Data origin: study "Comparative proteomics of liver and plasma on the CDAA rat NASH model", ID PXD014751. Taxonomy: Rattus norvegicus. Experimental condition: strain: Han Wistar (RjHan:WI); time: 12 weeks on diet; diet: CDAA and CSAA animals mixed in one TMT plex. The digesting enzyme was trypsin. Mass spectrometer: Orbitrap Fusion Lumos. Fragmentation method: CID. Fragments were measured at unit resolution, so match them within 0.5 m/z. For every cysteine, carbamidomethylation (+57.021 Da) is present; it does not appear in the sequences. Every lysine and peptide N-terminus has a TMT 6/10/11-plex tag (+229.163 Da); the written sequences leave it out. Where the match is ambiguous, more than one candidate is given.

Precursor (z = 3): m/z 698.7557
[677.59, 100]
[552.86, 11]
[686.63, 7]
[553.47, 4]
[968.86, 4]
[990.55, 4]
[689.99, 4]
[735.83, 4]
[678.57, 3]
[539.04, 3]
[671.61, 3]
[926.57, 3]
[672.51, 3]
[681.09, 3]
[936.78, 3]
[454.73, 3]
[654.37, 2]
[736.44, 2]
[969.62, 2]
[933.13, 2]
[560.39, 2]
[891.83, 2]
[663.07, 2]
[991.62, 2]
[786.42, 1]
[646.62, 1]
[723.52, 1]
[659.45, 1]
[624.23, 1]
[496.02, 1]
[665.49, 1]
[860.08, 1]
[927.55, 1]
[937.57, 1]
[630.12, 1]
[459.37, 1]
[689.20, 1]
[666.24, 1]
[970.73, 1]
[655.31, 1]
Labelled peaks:
- y7, 990.55
- b4 2+, 454.73
- b6 2+ +PV, 552.86
- b9 2+ +PGL, 686.63
- b10 2+ +V, 735.83
- b9-H2O 2+, 677.59
- y7 isotope, 991.62
Proposed peptides:
1. TYGKPVPGLVTM(ox)K (98%)
PTMs: oxidation on M12
Formula: C88[13C]12H167N18[15N]3O24S
Monoisotopic mass: 2093.2527 Da
Explained intensity: 66%
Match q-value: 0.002
Termini: one end was not made by the enzyme